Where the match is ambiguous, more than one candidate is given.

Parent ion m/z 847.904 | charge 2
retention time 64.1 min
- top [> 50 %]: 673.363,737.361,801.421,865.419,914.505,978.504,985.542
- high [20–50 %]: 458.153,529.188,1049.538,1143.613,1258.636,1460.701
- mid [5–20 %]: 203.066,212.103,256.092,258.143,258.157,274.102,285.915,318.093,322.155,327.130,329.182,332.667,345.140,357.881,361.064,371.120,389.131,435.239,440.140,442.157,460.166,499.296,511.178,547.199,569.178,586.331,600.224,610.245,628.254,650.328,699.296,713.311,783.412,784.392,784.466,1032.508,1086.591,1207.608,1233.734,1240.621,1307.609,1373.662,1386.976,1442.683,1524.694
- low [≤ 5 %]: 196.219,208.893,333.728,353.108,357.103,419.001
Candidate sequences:
#1 AVSDDGTAIQSSQIM[Oxidation]R (confidence 99%)
Modifications: oxidation on M15 | Theoretical neutral mass: 1693.7941 Da | Bond coverage: 10 of 15 | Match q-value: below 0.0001 | Protein: Dihydroorotase (pyrC, Q8KDK5) | Location: 152-167 | Protein's organism: Chlorobaculum tepidum | Order not fixed by the main ion series: A1-V2, G6-T7, S12-Q13, M15-R16
Labelled peaks:
322.155: y2+
435.239: y3+
650.328: y5+
737.361: y6+
865.419: y7+
978.504: y8+
1049.538: y9+
1207.608: y11+
1524.694: y14+
258.143: b3+
1373.662: b14+
258.157: y2-CH4SO+
499.296: y4-CH4SO+
586.331: y5-CH4SO+
673.363: y6-CH4SO+
801.421: y7-CH4SO+
914.505: y8-CH4SO+
985.542: y9-CH4SO+
1032.508: y9-NH3+
1086.591: y10-CH4SO+
1143.613: y11-CH4SO+
1258.636: y12-CH4SO+
1460.701: y14-CH4SO+
628.254: b7-H2O+
699.296: b8-H2O+
256.092: int(DGT-H2O)
274.102: int(DGT)
318.093: int(SDD)
329.182: int(IQS)
345.140: int(DGTA)
389.131: int(DDGT)

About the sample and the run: The sample under study is from Chlorobaculum tepidum TLS. Sample details: material: whole cell lysate; time: 40 hours post incubation. Digestion was done with trypsin. Fragmentation used: HCD.